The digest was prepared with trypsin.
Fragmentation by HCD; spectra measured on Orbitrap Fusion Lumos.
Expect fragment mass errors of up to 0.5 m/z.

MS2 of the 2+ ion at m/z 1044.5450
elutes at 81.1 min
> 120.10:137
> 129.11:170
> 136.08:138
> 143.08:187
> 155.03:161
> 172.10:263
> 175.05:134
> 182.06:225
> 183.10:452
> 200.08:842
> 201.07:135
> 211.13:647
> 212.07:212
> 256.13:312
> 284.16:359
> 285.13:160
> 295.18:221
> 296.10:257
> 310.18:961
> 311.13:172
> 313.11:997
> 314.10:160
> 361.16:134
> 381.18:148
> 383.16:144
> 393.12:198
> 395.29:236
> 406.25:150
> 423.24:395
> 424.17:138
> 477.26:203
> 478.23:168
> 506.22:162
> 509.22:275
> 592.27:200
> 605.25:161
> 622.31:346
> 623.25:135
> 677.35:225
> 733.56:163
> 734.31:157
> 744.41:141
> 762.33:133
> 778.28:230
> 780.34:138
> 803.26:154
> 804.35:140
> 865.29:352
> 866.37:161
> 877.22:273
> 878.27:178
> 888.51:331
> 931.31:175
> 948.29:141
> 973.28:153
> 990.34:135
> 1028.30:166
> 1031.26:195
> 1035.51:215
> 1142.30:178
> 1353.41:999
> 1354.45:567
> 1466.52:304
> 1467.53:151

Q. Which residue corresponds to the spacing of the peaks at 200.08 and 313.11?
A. It works out to 113.03, which fits leucine or isoleucine (L/I) (residue mass 113.08).

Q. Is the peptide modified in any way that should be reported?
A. None.

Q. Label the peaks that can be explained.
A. y(4) (406.25); y(5) (477.26); y(6) (592.27); y(7) (778.28); y(8) (865.29); y(9) (1028.30); y(10) (1142.30); y(12) (1353.41); y(12)++ (677.35); y(13) (1466.52); y(16)++ (888.51); b(2) (200.08); b(3) (313.11); b(6) (622.31); y(1)-H2O (129.11); b(2)-H2O (182.06); b(3)-H2O (295.18); b(3)-NH3 (296.10); b(4)-NH3 (393.12); b(5)-NH3 (506.22); b(6)-NH3 (605.25); a(2) (172.10); parent-H2O++ (1035.51); imm. Y (136.08); b(6) iso1 (623.25); y(8) iso1 (866.37); y(12) iso1 (1354.45); y(13) iso1 (1467.53)

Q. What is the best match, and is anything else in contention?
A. QAIPLVLPNNYSWDATTGK
Certainty: high